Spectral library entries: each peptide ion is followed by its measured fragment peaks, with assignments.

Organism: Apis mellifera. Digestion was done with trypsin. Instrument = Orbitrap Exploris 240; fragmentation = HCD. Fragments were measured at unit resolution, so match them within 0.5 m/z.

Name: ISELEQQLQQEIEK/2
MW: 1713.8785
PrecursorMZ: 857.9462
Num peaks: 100
136.13 7
147.23 13 y1+
157.03 6
169.21 7
173.21 10 a2+
175.15 9
183.16 23 b2-H2O+
187.18 7
197.12 13
199.13 13
201.15 9 b2+
203.15 26
212.24 7
214.15 6
215.18 11
216.21 11
217.11 18
225.18 8
231.10 16
240.15 24
241.21 7
242.14 8
243.24 22
245.09 9
248.18 13
249.14 9
250.14 9
251.13 7
257.17 15
258.13 17 y2-H2O+
267.14 100
276.20 12 y2+
277.17 11
286.17 7
295.15 99
305.17 9
312.16 28 b3-H2O+
313.23 7
330.36 22 b3+
341.26 7
342.05 7
344.23 8
350.18 18
353.30 7
354.12 9
356.31 7
360.21 12
362.27 7
369.26 16
370.26 10
378.15 40
386.14 7
389.26 16 y3+
392.17 17
397.28 8
414.23 12
424.28 17
432.42 8
437.20 9
442.19 98
443.33 8
446.29 7
449.15 20
459.11 7
482.21 15
484.17 7
497.25 10
499.34 15
500.27 17 y4-H2O+
501.29 7
518.25 14 y4+
525.29 8
560.41 7
578.39 18
610.43 8
611.35 9
621.32 9
627.22 7
631.36 11
646.41 7 y5+
676.36 13
693.39 18 y11++
700.34 7 b6+
714.10 6
756.64 6
757.46 10 y6-NH3+
774.49 9 y6+
828.53 8 b7+
840.51 13
863.50 17
887.58 18 y7+
888.49 9 y7+ isotope
927.40 9
950.44 35
1014.46 23
1063.50 23
1126.82 7
1127.66 11
1210.54 21
1357.88 7
Assignment confidence: 0.99